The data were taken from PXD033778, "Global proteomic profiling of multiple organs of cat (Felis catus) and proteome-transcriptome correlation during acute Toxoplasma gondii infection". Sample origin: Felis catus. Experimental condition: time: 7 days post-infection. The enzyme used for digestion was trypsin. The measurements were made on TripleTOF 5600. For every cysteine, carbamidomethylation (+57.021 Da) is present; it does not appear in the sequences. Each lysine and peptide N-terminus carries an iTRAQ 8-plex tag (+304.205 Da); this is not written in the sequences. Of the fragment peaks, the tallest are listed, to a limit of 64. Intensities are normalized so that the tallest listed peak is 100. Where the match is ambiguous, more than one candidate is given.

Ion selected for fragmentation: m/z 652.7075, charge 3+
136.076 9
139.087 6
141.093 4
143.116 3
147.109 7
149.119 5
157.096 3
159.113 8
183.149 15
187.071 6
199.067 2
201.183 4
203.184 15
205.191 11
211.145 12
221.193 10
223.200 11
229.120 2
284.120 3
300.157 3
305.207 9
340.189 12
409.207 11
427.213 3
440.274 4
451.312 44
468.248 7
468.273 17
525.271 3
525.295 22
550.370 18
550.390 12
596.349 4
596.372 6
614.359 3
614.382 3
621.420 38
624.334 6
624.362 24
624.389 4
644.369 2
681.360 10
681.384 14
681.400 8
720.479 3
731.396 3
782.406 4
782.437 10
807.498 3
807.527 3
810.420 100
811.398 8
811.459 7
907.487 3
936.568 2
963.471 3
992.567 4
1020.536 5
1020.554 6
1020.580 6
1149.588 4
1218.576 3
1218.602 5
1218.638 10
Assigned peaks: 810.420 [b5]; 451.312 [y1]; 621.420 [y3]; 624.362 [b3]; 525.295 [b2]; 468.273 [b1]; 183.149 [int PL-CO]; 681.384 [b4]; 550.390 [y2]; 211.145 [int PL]; 1218.638 [b9-H2O]; 136.076 [Imm-Y]; 187.071 [int GE]; 596.372 [a3]; 1020.554 [b7]; 992.567 [a7]; 1149.588 [b8]; 440.274 [a1]; 720.479 [y4]; 157.096 [int GV]; 907.487 [b6]; 284.120 [int GEP]; 807.527 [y5]; 427.213 [int PLES]; 936.568 [y6]
Peptide candidates:
  YGVGEPLESVAVK (99%)
Mods: only the fixed ones
Molecular formula: C75[13C]14H146N20[15N]2O26
Precursor mass error: -9.3 ppm
Share of listed intensity explained: 60%
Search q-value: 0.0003
Protein match: Titin (TTN, A0ABI8A553)
Position in protein: 28106-28118
Precursor neutral mass: 1955.101 Da
Stretches of unproven order: none